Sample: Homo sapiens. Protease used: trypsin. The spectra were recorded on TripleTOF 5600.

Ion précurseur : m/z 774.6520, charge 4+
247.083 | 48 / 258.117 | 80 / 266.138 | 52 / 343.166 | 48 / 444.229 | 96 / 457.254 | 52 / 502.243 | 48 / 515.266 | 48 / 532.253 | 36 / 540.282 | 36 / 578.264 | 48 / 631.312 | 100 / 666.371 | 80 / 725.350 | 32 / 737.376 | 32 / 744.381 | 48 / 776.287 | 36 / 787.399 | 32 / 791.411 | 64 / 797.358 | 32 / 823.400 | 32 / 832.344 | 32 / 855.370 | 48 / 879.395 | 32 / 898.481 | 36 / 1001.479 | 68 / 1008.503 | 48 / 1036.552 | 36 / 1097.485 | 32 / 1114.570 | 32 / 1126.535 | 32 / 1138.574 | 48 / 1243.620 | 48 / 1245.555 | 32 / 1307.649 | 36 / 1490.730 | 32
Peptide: M[+15.9949]ALDALLQEIALSEPQLC[+57.0215]EVLQVAGPDR (confidence 0.90)
Modified residues: oxidation on M1 and carbamidomethylation on C18; Molecular formula: C133H223N35O45S2; Calculated monoisotopic mass: 3094.5679 Da; Explained intensity: 32%; Protein: Zinc finger CCCH-type antiviral protein 1 (ZC3HAV1, Q7Z2W4); Taxon: Homo sapiens; Neutral mass: 3094.579 Da; Stretches of unproven order: M1-L6, Q8-E9, A11-E14, P15-L17, C18-V23, G25-R28
Peak annotations: {"631.312": "b6", "444.229": "y4", "1001.479": "b9", "791.411": "y14++", "515.266": "y5", "744.381": "b7", "1243.620": "y11", "725.350": "y7-NH3", "1114.570": "b10"}